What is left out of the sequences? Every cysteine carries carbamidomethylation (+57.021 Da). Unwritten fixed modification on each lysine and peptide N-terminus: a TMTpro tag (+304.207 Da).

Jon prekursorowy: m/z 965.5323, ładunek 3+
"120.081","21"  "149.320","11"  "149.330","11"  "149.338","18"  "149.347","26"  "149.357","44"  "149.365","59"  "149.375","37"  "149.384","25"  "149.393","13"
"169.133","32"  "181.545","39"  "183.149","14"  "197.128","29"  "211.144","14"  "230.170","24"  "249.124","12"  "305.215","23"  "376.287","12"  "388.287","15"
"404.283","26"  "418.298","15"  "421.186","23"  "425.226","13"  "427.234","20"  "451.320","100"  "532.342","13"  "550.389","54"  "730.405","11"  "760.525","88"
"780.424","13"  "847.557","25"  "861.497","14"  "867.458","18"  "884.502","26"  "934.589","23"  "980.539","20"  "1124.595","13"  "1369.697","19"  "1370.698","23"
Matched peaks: 120.081 immonium F; 169.133 internal PV-CO; 183.149 internal PI-CO; 197.128 internal PV; 211.144 internal PI; 249.124 internal FT; 305.215 tag ion; 376.287 a1; 404.283 b1; 451.320 y1; 532.342 b2; 550.389 y2; 760.525 y4; 780.424 b4; 847.557 y5; 867.458 b5; 934.589 y6; 980.539 b6; 1124.595 b8; 1369.697 b11; 1370.698 b11 13C
Interpretation: VQM[Oxidation]TSLGSTGSPVFTFSSPIVK
P(correct): 99%
Mods: oxidation on M3
Chemical formula: C118[13C]14H214N26[15N]4O39S
Explained intensity: 57%
Bonds covered: 12 of 21
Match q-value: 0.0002
Protein match: Nuclear pore complex protein Nup153 (Nup153, E9Q3G8)
Location: 510-531
Measured neutral mass: 2893.575 Da

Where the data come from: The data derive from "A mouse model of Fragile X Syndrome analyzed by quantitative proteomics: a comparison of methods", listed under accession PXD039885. This sample is of Mus musculus origin. Experimental condition: material: cerebellum; tmt mix: wild type and Fmr1 knockout. Enzyme: trypsin. Fragmentation was carried out by HCD, with Orbitrap Eclipse as the instrument.